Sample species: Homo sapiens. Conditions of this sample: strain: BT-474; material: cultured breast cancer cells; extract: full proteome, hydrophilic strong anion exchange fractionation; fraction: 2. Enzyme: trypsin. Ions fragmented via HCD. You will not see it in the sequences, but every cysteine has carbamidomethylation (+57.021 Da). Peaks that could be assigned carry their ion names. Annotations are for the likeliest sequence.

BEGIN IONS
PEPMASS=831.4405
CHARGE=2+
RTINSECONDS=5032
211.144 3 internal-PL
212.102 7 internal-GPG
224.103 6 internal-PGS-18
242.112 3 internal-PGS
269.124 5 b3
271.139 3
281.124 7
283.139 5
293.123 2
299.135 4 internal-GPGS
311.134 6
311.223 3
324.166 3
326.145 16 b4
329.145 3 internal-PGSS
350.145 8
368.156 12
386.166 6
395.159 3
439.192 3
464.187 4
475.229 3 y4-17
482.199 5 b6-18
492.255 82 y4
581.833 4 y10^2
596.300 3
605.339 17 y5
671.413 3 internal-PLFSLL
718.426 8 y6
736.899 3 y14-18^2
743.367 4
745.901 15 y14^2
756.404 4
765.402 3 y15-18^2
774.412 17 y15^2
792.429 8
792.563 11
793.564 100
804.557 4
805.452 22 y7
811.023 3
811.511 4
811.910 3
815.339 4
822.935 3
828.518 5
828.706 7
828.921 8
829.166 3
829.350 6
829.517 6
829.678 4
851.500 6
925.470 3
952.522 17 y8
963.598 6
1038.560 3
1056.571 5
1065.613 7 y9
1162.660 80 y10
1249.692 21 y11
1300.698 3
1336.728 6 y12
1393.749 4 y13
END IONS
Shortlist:
- [Carbamyl]-AGPGSSPLFSLLPGYR [90%]
Molecular formula: C76H116N20O22; Calculated monoisotopic mass: 1660.8573 Da; Share of listed intensity explained: 57%; Stretches of unproven order: P13-R16